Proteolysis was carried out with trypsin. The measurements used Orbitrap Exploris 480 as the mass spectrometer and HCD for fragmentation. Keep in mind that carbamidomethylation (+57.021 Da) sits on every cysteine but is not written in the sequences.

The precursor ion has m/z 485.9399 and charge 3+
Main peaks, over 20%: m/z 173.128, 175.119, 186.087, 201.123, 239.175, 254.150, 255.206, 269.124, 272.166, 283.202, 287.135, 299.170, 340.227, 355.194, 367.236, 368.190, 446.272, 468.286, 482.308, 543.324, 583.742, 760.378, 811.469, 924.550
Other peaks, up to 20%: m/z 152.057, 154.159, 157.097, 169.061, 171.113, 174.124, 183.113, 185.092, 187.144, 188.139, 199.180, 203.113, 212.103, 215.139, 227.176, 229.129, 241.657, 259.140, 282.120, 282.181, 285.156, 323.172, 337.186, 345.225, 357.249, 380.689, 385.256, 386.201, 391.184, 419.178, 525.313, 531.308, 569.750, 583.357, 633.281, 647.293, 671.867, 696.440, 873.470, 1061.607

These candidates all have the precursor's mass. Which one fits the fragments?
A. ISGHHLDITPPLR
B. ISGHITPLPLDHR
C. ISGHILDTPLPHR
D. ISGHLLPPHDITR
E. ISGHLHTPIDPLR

The answer is A. The number of matched b and y ions is 16 for A, 5 for B, 5 for C, 5 for D and 8 for E.

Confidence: confident
Annotation: y1 = 175.119, y3 = 385.256, y4 = 482.308, y4^2 = 241.657, y5 = 583.357, y6 = 696.440, y7 = 811.469, y8 = 924.550, y9 = 1061.607, y9^2 = 531.308, y12^2 = 671.867, b2 = 201.123, b6^2 = 323.172, b7 = 760.378, b7^2 = 380.689, b8 = 873.470, b2-H2O = 183.113, a2 = 173.128, internal-SGH = 282.120, internal-SGHH = 419.178